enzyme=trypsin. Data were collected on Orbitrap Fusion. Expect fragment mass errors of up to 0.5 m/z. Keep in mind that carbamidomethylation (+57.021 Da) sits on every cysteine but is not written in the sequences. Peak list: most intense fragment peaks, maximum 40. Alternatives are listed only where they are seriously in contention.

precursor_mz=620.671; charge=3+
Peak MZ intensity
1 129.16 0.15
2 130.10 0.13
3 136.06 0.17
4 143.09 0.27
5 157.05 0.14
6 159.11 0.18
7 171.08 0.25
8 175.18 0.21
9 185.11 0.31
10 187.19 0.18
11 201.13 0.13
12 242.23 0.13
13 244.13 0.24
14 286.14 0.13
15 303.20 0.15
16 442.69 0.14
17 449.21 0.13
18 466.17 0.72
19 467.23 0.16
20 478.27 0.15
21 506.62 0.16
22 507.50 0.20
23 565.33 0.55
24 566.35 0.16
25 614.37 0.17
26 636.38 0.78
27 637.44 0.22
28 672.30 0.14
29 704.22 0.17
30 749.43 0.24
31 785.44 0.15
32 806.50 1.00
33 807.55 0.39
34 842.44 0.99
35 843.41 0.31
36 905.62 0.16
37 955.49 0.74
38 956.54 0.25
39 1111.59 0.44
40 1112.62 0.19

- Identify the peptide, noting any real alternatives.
  AVGRDDLDLVGLAVYAGR (0.99)

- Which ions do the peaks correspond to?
  175.18: y1 | 303.20: y3 | 466.17: y4 | 565.33: y5 | 636.38: y6 | 749.43: y7 | 806.50: y8 | 905.62: y9 | 171.08: b2 | 614.37: b6 | 842.44: b8 | 955.49: b9 | 478.27: b9++ | 1111.59: b11 | 157.05: y1-H2O | 286.14: y3-NH3 | 449.21: y4-NH3 | 143.09: a2 | 136.06: Y immonium | 467.23: y4 M+1 | 566.35: y5 M+1 | 637.44: y6 M+1 | 807.55: y8 M+1 | 843.41: b8 M+1 | 956.54: b9 M+1 | 1112.62: b11 M+1